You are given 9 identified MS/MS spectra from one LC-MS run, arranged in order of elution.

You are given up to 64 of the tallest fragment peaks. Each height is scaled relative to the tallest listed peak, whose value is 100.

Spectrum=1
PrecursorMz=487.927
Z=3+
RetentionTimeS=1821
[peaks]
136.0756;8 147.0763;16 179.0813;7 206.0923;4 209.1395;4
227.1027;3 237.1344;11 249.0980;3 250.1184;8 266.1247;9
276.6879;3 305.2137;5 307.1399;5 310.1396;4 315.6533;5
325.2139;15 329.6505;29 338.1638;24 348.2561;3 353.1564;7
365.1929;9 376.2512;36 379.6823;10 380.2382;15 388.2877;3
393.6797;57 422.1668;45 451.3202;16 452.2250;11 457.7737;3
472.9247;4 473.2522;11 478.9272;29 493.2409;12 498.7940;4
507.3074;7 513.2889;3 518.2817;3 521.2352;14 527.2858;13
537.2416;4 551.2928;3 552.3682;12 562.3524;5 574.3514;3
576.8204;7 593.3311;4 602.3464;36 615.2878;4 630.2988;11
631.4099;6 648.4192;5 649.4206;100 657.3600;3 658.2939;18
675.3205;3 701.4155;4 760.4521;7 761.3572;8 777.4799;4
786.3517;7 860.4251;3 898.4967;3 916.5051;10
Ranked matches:
1. (tmtpro)-APEVSQHVYQ, 0.99
Elemental formula: C59[13C]7H101N15[15N]2O20 | Cleavages seen: 7 of 9 | Organism: Mus musculus | Precursor neutral mass: 1460.759 Da | Specificity: one end was not made by the enzyme | Order not shown by the fragments: P2-E3, S5-Q6
Interpreted peaks: 136.0756 [imm. Y]; 147.0763 [y1]; 305.2137 [whole tag]; 310.1396 [y2]; 348.2561 [a1]; 353.1564 [int. SQH]; 365.1929 [int. QHV]; 376.2512 [b1]; 452.2250 [int. VSQH]; 518.2817 [b7-18^2]; 527.2858 [b7^2]; 574.3514 [a3]; 576.8204 [b8^2]; 602.3464 [b3]; 701.4155 [b4]; 761.3572 [y6]; 860.4251 [y7]; 898.4967 [b6-18]; 916.5051 [b6]

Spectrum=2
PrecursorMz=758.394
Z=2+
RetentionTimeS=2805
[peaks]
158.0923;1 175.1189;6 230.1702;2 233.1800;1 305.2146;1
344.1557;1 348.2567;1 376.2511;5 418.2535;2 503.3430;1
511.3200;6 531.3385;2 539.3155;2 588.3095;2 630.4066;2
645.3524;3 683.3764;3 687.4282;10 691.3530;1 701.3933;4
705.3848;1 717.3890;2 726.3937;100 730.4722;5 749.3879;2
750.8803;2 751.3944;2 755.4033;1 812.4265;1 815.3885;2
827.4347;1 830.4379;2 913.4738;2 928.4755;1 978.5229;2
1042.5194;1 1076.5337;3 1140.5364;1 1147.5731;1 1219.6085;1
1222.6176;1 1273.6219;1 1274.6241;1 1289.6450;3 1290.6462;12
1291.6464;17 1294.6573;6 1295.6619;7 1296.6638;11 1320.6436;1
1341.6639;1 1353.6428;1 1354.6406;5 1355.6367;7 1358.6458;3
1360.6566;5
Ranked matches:
1. (tmtpro)-AYM(ox)ELGGLGER, 0.95
Elemental formula: C59[13C]7H107N15[15N]2O21S | Cleavages seen: 7 of 10 | Precursor neutral mass: 1514.773 Da | Specificity: one end was not made by the enzyme | Order not shown by the fragments: L8-E10
Interpreted peaks: 158.0923 [y1-17]; 175.1189 [y1]; 305.2146 [whole tag]; 344.1557 [y3-17]; 348.2567 [a1]; 376.2511 [b1]; 511.3200 [a2]; 539.3155 [b2]; 588.3095 [y6]; 683.3764 [y7-18]; 701.3933 [y7]; 726.3937 [precursor-64^2]; 749.3879 [precursor-18^2]; 751.3944 [b4-64]; 812.4265 [y8-18]; 815.3885 [b4]; 830.4379 [y8]; 913.4738 [y9-64]; 928.4755 [b5]; 978.5229 [b7-64]; 1042.5194 [b7]; 1076.5337 [y10-64]; 1140.5364 [y10]; 1341.6639 [b10]

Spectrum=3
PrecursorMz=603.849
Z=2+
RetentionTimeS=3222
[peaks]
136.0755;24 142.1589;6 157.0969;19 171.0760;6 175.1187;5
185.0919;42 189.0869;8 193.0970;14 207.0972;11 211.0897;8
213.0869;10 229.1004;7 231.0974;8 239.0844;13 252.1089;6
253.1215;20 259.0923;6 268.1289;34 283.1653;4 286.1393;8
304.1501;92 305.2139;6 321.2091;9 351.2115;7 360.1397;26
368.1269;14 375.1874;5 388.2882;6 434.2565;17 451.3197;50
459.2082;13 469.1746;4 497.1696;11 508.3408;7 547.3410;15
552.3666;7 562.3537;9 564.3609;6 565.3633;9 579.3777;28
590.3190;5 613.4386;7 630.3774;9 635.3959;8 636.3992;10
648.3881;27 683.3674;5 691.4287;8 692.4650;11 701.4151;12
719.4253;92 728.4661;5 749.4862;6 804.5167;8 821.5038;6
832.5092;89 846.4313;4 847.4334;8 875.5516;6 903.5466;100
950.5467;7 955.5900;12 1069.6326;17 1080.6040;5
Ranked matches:
1. (tmtpro)-EITALAPST, 0.99
Elemental formula: C47[13C]7H92N10[15N]2O18 | Cleavages seen: 7 of 8 | Precursor neutral mass: 1205.683 Da | Specificity: one end was not made by the enzyme | Order not shown by the fragments: S8-T9
Interpreted peaks: 157.0969 [int. PS-28]; 185.0919 [int. PS]; 189.0869 [y2-18]; 207.0972 [y2]; 286.1393 [y3-18]; 304.1501 [y3]; 305.2139 [whole tag]; 375.1874 [y4]; 434.2565 [b1]; 547.3410 [b2]; 630.3774 [b3-18]; 648.3881 [b3]; 691.4287 [a4]; 701.4151 [b4-18]; 719.4253 [b4]; 804.5167 [a5]; 832.5092 [b5]; 875.5516 [a6]; 903.5466 [b6]

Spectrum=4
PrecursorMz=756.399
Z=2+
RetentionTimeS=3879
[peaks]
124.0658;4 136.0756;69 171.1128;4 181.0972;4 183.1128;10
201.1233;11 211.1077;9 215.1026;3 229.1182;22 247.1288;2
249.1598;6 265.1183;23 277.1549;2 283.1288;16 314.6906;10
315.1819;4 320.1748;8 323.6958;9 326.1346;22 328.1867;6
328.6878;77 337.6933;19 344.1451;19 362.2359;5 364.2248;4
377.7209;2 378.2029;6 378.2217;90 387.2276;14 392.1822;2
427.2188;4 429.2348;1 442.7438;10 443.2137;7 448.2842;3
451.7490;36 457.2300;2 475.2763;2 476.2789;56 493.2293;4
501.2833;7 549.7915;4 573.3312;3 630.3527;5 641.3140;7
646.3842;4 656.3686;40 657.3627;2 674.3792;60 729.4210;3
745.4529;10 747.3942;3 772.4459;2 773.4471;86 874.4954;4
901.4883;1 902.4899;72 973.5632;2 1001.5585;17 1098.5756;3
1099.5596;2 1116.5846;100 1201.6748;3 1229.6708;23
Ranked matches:
1. (tmtpro)-GNPTVEVDLYT, 0.99
Elemental formula: C61[13C]7H107N13[15N]2O23 | Cleavages seen: 9 of 10 | Precursor neutral mass: 1510.783 Da | Specificity: one end was not made by the enzyme | Order not shown by the fragments: Y10-T11
Interpreted peaks: 136.0756 [imm. Y]; 183.1128 [int. TV-18]; 201.1233 [int. TV]; 211.1077 [int. VE-18]; 215.1026 [int. VD]; 229.1182 [int. VE]; 249.1598 [int. LY-28]; 265.1183 [y2-18]; 277.1549 [int. LY]; 283.1288 [y2]; 326.1346 [int. EVD-18]; 328.1867 [int. VEV]; 344.1451 [int. EVD]; 362.2359 [b1]; 378.2029 [y3-18]; 392.1822 [int. DLY]; 427.2188 [int. PTVE]; 429.2348 [int. TVEV]; 443.2137 [int. VEVD]; 448.2842 [a2]; 457.2300 [int. EVDL]; 476.2789 [b2]; 493.2293 [y4-18]; 573.3312 [b3]; 641.3140 [int. PTVEVD]; 646.3842 [a4]; 656.3686 [b4-18]; 674.3792 [b4]; 745.4529 [a5]; 747.3942 [precursor-18^2]; 773.4471 [b5]; 874.4954 [a6]; 902.4899 [b6]; 973.5632 [a7]; 1001.5585 [b7]; 1098.5756 [b8-18]; 1099.5596 [b8-17]; 1116.5846 [b8]; 1201.6748 [a9]; 1229.6708 [b9]

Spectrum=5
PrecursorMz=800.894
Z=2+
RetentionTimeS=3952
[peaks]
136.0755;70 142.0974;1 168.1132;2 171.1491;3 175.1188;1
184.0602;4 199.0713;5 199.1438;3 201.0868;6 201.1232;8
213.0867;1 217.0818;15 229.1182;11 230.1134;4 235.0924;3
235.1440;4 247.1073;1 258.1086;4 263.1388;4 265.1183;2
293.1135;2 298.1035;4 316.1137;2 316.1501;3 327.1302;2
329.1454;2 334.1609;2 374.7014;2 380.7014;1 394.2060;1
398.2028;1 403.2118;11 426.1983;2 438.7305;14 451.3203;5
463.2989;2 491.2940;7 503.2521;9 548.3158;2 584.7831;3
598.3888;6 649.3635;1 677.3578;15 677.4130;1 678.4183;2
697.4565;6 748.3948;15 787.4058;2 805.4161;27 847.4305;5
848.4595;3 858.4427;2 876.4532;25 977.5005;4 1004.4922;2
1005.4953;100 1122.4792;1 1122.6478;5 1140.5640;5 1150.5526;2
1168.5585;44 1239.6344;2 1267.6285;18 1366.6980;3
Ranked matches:
1. (tmtpro)-WGEAGAEYVVES, 0.99
Elemental formula: C66[13C]7H106N14[15N]2O24 | Cleavages seen: 10 of 11 | Precursor neutral mass: 1599.773 Da | Specificity: one end was not made by the enzyme | Order not shown by the fragments: E11-S12
Interpreted peaks: 136.0755 [imm. Y]; 171.1491 [int. VV-28]; 199.1438 [int. VV]; 201.0868 [int. EA]; 201.1232 [int. VE-28]; 217.0818 [y2-18]; 229.1182 [int. VE]; 235.0924 [y2]; 235.1440 [int. YV-28]; 258.1086 [int. GEA]; 263.1388 [int. YV]; 265.1183 [int. EY-28]; 293.1135 [int. EY]; 316.1501 [y3-18]; 329.1454 [int. EAGA]; 334.1609 [y3]; 463.2989 [a1]; 491.2940 [b1]; 548.3158 [b2]; 649.3635 [a3]; 677.3578 [b3]; 748.3948 [b4]; 787.4058 [b5-18]; 805.4161 [b5]; 848.4595 [a6]; 858.4427 [b6-18]; 876.4532 [b6]; 977.5005 [a7]; 1005.4953 [b7]; 1140.5640 [a8]; 1150.5526 [b8-18]; 1168.5585 [b8]; 1239.6344 [a9]; 1267.6285 [b9]; 1366.6980 [b10]

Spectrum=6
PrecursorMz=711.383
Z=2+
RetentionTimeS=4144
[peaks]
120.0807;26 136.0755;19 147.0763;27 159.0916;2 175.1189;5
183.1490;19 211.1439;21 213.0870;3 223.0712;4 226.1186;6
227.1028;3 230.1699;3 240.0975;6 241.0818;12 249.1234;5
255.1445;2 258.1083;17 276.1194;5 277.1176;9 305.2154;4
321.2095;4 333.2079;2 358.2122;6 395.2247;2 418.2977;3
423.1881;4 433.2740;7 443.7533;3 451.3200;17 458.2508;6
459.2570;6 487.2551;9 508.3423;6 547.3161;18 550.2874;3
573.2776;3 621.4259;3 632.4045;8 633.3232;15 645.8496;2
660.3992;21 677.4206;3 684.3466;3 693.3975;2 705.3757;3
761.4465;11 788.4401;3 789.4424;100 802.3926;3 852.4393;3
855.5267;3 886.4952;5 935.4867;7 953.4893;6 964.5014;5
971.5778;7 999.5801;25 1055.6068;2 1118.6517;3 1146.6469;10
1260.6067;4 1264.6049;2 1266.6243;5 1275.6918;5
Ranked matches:
1. (tmtpro)-QNLEPLFEQ, 0.99
Elemental formula: C58[13C]7H101N13[15N]2O20 | Cleavages seen: 8 of 8 | Precursor neutral mass: 1420.751 Da | Specificity: one end was not made by the enzyme | Order not shown by the fragments: none
Interpreted peaks: 120.0807 [imm. F]; 147.0763 [y1]; 183.1490 [int. PL-28]; 211.1439 [int. PL]; 227.1028 [int. EP]; 249.1234 [int. FE-28]; 258.1083 [y2-18]; 276.1194 [y2]; 277.1176 [int. FE]; 305.2154 [whole tag]; 358.2122 [int. PLF]; 423.1881 [y3]; 433.2740 [b1]; 487.2551 [int. EPLF]; 547.3161 [b2]; 632.4045 [a3]; 633.3232 [y5]; 660.3992 [b3]; 761.4465 [a4]; 789.4424 [b4]; 886.4952 [b5]; 999.5801 [b6]; 1118.6517 [a7]; 1146.6469 [b7]; 1275.6918 [b8]

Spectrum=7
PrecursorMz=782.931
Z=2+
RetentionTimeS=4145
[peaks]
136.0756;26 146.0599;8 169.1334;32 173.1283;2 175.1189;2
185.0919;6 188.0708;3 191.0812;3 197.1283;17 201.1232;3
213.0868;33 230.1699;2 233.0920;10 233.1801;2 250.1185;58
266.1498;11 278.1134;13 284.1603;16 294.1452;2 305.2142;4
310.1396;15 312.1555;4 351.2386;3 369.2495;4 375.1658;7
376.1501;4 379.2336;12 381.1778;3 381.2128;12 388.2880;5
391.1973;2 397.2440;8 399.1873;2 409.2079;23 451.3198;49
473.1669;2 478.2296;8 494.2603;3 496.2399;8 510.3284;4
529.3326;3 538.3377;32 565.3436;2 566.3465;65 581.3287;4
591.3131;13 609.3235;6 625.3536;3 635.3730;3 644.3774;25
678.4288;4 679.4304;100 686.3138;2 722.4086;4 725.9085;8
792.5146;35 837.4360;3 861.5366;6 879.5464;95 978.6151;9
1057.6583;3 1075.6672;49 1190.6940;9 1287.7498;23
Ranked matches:
1. NYPDPVSIIDK(tmtpro), 0.99
Elemental formula: C65[13C]7H114N14[15N]2O22 | Cleavages seen: 10 of 10 | Organism: Mus musculus | Precursor neutral mass: 1563.847 Da | Order not shown by the fragments: none
Interpreted peaks: 136.0756 [imm. Y]; 169.1334 [int. PV-28]; 173.1283 [int. SI-28]; 185.0919 [int. PD-28]; 197.1283 [int. PV]; 201.1232 [int. SI]; 213.0868 [int. PD]; 250.1185 [a2]; 266.1498 [int. PVS-18]; 278.1134 [b2]; 284.1603 [int. PVS]; 305.2142 [whole tag]; 310.1396 [int. PDP]; 312.1555 [int. DPV]; 375.1658 [b3]; 376.1501 [int. YPD]; 397.2440 [int. PVSI]; 399.1873 [int. DPVS]; 409.2079 [int. PDPV]; 451.3198 [y1]; 473.1669 [b4-17]; 496.2399 [int. PDPVS]; 510.3284 [int. PVSII]; 529.3326 [y7-18^2]; 538.3377 [y7^2]; 566.3465 [y2]; 609.3235 [int. PDPVSI]; 625.3536 [int. PVSIID]; 635.3730 [y9-18^2]; 644.3774 [y9^2]; 679.4304 [y3]; 686.3138 [b6]; 725.9085 [y10^2]; 792.5146 [y4]; 861.5366 [y5-18]; 879.5464 [y5]; 978.6151 [y6]; 1057.6583 [y7-18]; 1075.6672 [y7]; 1190.6940 [y8]; 1287.7498 [y9]

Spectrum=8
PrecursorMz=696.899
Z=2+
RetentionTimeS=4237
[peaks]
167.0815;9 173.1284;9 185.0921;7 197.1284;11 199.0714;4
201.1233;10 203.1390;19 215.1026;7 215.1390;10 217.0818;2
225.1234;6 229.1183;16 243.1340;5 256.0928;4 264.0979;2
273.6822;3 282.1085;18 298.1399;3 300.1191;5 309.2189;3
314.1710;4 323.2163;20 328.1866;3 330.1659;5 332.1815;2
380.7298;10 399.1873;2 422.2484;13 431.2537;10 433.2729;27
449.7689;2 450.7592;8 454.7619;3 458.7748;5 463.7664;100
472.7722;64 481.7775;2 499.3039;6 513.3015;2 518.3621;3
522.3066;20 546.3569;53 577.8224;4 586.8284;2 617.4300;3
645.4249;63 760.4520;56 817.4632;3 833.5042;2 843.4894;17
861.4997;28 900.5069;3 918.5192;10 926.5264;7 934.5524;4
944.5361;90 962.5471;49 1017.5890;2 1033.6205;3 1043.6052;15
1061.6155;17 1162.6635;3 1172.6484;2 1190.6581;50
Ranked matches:
1. (tmtpro)-QLVDTTVELA, 0.99
Elemental formula: C55[13C]7H106N12[15N]2O21 | Cleavages seen: 8 of 9 | Organism: Mus musculus | Precursor neutral mass: 1391.783 Da | Specificity: one end was not made by the enzyme | Order not shown by the fragments: L9-A10
Interpreted peaks: 173.1284 [int. TV-28]; 199.0714 [int. DT-18]; 201.1233 [int. TV]; 203.1390 [y2]; 215.1026 [int. VD]; 215.1390 [int. EL-28]; 217.0818 [int. DT]; 225.1234 [int. EL-18]; 229.1183 [int. VE]; 243.1340 [int. EL]; 314.1710 [y3-18]; 328.1866 [int. LVD]; 330.1659 [int. TVE]; 332.1815 [y3]; 431.2537 [y4]; 433.2729 [b1]; 518.3621 [a2]; 546.3569 [b2]; 617.4300 [a3]; 645.4249 [b3]; 760.4520 [b4]; 833.5042 [a5]; 843.4894 [b5-18]; 861.4997 [b5]; 934.5524 [a6]; 944.5361 [b6-18]; 962.5471 [b6]; 1033.6205 [a7]; 1043.6052 [b7-18]; 1061.6155 [b7]; 1162.6635 [a8]; 1172.6484 [b8-18]; 1190.6581 [b8]

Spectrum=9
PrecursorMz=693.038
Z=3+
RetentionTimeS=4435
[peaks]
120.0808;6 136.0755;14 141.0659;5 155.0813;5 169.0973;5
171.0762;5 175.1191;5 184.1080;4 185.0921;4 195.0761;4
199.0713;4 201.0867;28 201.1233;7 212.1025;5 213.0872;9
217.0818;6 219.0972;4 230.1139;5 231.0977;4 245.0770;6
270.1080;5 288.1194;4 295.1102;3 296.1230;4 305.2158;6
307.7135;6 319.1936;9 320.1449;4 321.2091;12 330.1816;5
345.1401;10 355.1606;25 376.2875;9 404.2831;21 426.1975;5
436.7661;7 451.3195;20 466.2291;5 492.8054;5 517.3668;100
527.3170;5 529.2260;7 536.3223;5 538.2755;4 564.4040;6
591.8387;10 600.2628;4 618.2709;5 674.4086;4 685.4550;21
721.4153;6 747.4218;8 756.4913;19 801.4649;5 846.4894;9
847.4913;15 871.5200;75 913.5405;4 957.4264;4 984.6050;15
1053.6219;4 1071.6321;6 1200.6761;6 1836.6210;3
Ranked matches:
1. (tmtpro)-VIPAADLSEQISTAGTEA, 0.99
Elemental formula: C83[13C]7H150N20[15N]2O33 | Cleavages seen: 10 of 17 | Precursor neutral mass: 2076.092 Da | Specificity: one end was not made by the enzyme | Order not shown by the fragments: P3-A4, Q10-G15, E17-A18
Interpreted peaks: 169.0973 [int. PA]; 199.0713 [int. SE-18]; 201.0867 [y2-18]; 201.1233 [int. LS]; 212.1025 [int. TAG-18]; 213.0872 [int. TE-18]; 217.0818 [int. SE]; 219.0972 [y2]; 230.1139 [int. TAG]; 231.0977 [int. TE]; 270.1080 [int. GTE-18]; 288.1194 [int. GTE]; 305.2158 [whole tag]; 320.1449 [y3]; 345.1401 [int. SEQ]; 355.1606 [int. PAAD]; 376.2875 [a1]; 404.2831 [b1]; 517.3668 [b2]; 618.2709 [y7-18]; 685.4550 [b4]; 756.4913 [b5]; 871.5200 [b6]; 984.6050 [b7]; 1053.6219 [b8-18]; 1071.6321 [b8]; 1200.6761 [b9]

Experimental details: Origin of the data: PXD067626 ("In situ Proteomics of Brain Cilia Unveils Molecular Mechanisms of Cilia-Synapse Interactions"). Source organism: Mus musculus. The sample: extract: streptavidin-enriched biotinylated proteins; fraction: fraction 3. Proteolysis was carried out with trypsin. The peptide ions were fragmented by HCD.